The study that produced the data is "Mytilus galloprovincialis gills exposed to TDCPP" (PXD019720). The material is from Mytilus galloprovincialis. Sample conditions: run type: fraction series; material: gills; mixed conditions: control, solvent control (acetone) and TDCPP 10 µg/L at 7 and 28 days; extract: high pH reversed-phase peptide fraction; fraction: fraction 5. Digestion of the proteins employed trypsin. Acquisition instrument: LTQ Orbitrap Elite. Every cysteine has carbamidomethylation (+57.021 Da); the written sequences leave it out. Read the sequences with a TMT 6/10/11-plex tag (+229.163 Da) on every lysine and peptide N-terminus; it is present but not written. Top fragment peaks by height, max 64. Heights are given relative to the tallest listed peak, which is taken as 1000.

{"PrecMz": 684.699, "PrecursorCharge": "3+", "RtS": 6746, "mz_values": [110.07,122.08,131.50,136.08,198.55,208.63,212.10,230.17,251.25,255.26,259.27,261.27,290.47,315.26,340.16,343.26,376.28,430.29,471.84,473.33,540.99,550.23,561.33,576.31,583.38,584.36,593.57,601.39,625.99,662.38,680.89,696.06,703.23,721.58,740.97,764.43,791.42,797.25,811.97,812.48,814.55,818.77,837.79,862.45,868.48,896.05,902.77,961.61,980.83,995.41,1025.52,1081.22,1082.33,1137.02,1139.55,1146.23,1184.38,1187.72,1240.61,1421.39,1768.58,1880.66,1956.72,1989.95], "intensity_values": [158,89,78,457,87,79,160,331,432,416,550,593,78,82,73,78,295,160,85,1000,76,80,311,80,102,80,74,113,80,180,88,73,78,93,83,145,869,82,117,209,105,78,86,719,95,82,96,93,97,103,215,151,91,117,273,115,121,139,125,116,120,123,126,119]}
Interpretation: LSMTEAYNTPNQPK
Chance of being right: 99%
Mods: only the fixed ones
Elemental formula: C84[13C]8H148N20[15N]2O28S
Protein match: Protein DEK (MGAL_10B037649, A0A8B6DCF7)
Measured neutral mass: 2051.075 Da
Interpreted peaks:
376.28: y1
473.33: y2
601.39: y3
812.48: y5
343.26: b1
430.29: b2
561.33: b3
662.38: b4
791.42: b5
862.45: b6
1025.52: b7
1139.55: b8
1240.61: b9
583.38: y3-H2O
584.36: y3-NH3
315.26: a1
212.10: internal PN
340.16: internal PNQ
136.08: imm Y
230.17: whole tag